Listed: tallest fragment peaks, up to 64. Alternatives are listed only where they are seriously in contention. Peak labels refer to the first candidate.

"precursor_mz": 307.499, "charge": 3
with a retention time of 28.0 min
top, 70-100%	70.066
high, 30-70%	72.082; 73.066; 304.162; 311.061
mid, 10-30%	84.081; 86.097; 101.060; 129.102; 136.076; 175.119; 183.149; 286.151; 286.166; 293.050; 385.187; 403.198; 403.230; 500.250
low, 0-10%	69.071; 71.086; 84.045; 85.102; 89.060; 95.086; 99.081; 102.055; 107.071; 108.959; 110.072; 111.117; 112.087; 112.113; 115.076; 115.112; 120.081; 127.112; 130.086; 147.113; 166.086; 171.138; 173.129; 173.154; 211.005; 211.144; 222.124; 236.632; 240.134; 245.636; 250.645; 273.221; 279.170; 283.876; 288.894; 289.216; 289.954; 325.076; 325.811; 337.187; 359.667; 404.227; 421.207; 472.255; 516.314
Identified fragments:
70.066  immonium P
72.082  immonium V
84.045  immonium E-H2O
84.081  immonium K-NH3
102.055  a1
112.087  immonium R-NH3
136.076  immonium Y
175.119  y1
240.134  b2-H2O
250.645  y4²⁺
286.151  y2-H2O
304.162  y2
403.198  b3-H2O
403.230  y3
421.207  b3
500.250  b4-H2O
Peptide call: EKYPVER
Probability: 0.90
Other contenders: n/a
PTMs: none | Calculated mass: 919.4763 Da | Explained intensity: 47% | Precursor neutral mass: 919.475 Da | Stretches of unproven order: E1-Y3

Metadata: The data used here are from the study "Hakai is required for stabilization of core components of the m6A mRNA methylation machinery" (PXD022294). The sample originates from Drosophila melanogaster. Sample conditions: strain: S2R+; material: cells; genotype: control knockdown (lacZ dsRNA). Proteins were proteolysed with trypsin. For these measurements the instrument was Q Exactive Plus and fragmentation was done by HCD.